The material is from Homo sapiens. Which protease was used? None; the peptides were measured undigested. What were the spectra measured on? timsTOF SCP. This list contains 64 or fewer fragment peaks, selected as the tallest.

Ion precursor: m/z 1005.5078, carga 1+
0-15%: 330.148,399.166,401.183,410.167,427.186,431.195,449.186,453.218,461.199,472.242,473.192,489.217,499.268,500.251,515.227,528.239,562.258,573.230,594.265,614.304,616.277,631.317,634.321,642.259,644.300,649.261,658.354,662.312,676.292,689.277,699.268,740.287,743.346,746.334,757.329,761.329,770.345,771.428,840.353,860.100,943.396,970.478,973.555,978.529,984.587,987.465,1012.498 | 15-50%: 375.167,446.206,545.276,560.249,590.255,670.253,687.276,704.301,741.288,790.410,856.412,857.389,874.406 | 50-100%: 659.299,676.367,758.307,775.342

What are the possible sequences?
SQNPYNAVI
Confidence: firm, 99%

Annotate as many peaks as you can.
375.17 internal-NPY | 410.17 b4-NH3 | 446.21 internal-PYNA | 489.22 internal-NPYN | 545.28 internal-PYNAV | 562.26 a5 | 573.23 b5-NH3 | 590.26 b5 | 676.37 y6 | 687.28 b6-NH3 | 704.30 b6 | 757.33 b7-H2O | 758.31 b7-NH3 | 775.34 b7 | 790.41 y7 | 857.39 b8-NH3 | 874.41 b8

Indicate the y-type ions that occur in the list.
y6 and y7.

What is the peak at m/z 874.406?
You are looking at b8 at m/z 874.406, which corresponds to the first 8 residues (SQNPYNAV), charge 1+.

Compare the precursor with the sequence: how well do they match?
The calculated m/z comes out at 1005.5000, for an error of +7.8 ppm.